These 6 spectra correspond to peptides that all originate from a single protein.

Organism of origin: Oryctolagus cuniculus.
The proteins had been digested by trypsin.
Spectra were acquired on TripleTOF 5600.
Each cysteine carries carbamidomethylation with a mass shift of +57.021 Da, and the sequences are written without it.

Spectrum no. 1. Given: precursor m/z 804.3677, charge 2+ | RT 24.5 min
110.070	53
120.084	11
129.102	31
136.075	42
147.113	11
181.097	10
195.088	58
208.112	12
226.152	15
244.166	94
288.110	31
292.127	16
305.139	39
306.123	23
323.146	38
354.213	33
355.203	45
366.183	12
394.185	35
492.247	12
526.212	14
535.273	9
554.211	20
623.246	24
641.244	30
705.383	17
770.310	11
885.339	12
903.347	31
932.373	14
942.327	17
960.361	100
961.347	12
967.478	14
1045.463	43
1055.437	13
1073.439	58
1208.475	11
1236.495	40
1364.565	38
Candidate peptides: {"HGQACSFDGIYQPK": "99%"}
Interpreted peaks: 147.113 (y1), 244.166 (y2), 705.383 (y6), 967.478 (y8), 195.088 (b2), 323.146 (b3), 394.185 (b4), 554.211 (b5), 641.244 (b6), 903.347 (b8), 960.361 (b9), 1073.439 (b10), 1236.495 (b11), 1364.565 (b12), 129.102 (y1-18), 226.152 (y2-18), 354.213 (y3-18), 355.203 (y3-17), 305.139 (b3-18), 306.123 (b3-17), 623.246 (b6-18), 770.310 (b7-18), 885.339 (b8-18), 1055.437 (b10-18), 292.127 (int YQ), 110.070 (Imm-H), 136.075 (Imm-Y)

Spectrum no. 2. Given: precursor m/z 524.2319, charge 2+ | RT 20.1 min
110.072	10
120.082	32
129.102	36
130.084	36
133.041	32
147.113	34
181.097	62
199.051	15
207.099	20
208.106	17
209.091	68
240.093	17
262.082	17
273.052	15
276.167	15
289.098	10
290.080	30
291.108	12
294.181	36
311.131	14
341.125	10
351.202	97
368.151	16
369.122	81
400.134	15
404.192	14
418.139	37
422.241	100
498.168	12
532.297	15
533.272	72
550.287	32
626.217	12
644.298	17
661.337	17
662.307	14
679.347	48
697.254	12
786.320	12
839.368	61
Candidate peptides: {"[-17.0265]-QPCEQAGFK": "99%"}
Interpreted peaks: 147.113 (y1), 294.181 (y2), 351.202 (y3), 422.241 (y4), 550.287 (y5), 679.347 (y6), 839.368 (y7), 209.091 (b2), 369.122 (b3), 498.168 (b4), 626.217 (b5), 697.254 (b6), 129.102 (y1-18), 130.084 (y1-17), 533.272 (y5-17), 661.337 (y6-18), 662.307 (y6-17), 181.097 (a2), 341.125 (a3), 290.080 (int CE), 404.192 (int QAGF), 418.139 (int CEQ), 120.082 (Imm-F)

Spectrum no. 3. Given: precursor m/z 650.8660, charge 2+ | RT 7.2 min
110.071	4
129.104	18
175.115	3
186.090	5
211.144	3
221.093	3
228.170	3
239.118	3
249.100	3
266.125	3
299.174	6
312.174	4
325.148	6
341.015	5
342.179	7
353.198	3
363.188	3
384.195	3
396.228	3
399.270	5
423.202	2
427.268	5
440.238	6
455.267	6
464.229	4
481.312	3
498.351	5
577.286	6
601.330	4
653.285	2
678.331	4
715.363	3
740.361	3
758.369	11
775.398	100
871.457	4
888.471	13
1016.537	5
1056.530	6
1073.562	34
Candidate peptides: {"VKGQIPTHQHR": "99%"}
Interpreted peaks: 312.174 (y2), 440.238 (y3), 577.286 (y4), 678.331 (y5), 775.398 (y6), 888.471 (y7), 1016.537 (y8), 1073.562 (y9), 601.330 (y10^2+), 228.170 (b2), 423.202 (y3-17), 758.369 (y6-17), 871.457 (y7-17), 1056.530 (y9-17), 211.144 (b2-17), 396.228 (b4-17), 266.125 (int HQ), 427.268 (int KGQI), 110.071 (Imm-H)

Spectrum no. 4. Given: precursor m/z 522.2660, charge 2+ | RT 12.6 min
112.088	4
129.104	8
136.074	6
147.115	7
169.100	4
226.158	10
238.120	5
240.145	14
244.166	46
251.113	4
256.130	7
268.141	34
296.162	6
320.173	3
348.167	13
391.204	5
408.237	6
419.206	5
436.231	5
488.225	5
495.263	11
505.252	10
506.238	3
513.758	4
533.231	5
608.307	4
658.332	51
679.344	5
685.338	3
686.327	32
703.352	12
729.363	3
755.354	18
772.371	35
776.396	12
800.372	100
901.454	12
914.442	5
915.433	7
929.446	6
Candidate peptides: {"[-17.0265]-QRPASYNPK": "99%"}
Interpreted peaks: 147.115 (y1), 244.166 (y2), 608.307 (y5), 679.344 (y6), 776.396 (y7), 268.141 (b2), 436.231 (b4), 686.327 (b6), 800.372 (b7), 129.104 (y1-18), 226.158 (y2-18), 251.113 (b2-17), 348.167 (b3-17), 419.206 (b4-17), 505.252 (b5-18), 506.238 (b5-17), 240.145 (a2), 408.237 (a4), 658.332 (a6), 772.371 (a7), 513.758 (parent-17^2+), 238.120 (int PAS-18), 256.130 (int PAS), 112.088 (Imm-R-17), 136.074 (Imm-Y)

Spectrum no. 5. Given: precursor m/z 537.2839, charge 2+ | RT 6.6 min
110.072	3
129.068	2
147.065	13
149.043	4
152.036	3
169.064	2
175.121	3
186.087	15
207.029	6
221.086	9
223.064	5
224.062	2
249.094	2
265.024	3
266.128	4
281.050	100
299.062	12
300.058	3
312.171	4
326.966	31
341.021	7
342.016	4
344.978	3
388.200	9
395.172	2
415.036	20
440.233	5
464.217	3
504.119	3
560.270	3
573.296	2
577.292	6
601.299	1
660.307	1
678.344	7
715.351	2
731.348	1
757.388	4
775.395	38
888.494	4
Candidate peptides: {"GQIPTHQHR": "99%"}
Interpreted peaks: 175.121 (y1), 440.233 (y3), 577.292 (y4), 678.344 (y5), 775.395 (y6), 388.200 (y6^2+), 888.494 (y7), 186.087 (b2), 560.270 (y4-17), 757.388 (y6-18), 110.072 (Imm-H)

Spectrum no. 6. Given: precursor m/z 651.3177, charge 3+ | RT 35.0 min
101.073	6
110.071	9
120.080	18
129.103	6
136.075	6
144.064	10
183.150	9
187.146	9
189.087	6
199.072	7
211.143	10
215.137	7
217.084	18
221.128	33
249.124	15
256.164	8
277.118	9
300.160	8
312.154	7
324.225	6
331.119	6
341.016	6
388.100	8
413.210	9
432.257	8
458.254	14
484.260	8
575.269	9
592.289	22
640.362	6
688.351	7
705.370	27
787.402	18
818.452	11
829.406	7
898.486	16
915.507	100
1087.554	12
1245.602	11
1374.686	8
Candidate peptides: {"DTITFEGTGDPLLCREK": "99%"}
Interpreted peaks: 432.257 (y3), 592.289 (y4), 705.370 (y5), 818.452 (y6), 915.507 (y7), 458.254 (y7^2+), 1087.554 (y9), 1245.602 (y11), 1374.686 (y12), 217.084 (b2), 129.103 (y1-18), 575.269 (y4-17), 688.351 (y5-17), 898.486 (y7-17), 199.072 (b2-18), 312.154 (b3-18), 413.210 (b4-18), 189.087 (a2), 183.150 (int PL-28), 211.143 (int PL), 215.137 (int TI), 221.128 (int TF-28), 249.124 (int TF), 277.118 (int FE), 324.225 (int PLL), 484.260 (int PLLC), 640.362 (int PLLCR), 120.080 (Imm-F)

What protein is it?
Ectonucleoside triphosphate diphosphohydrolase 3 (ENTPD3, G1SZ11).

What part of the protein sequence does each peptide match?
QPCEQAGFK (8-16), VKGQIPTHQHR (120-130), GQIPTHQHR (122-130), QRPASYNPK (312-320), DTITFEGTGDPLLCREK (321-337), HGQACSFDGIYQPK (349-362).

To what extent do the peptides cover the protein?
They cover 11% of the protein, 60 of its 529 residues.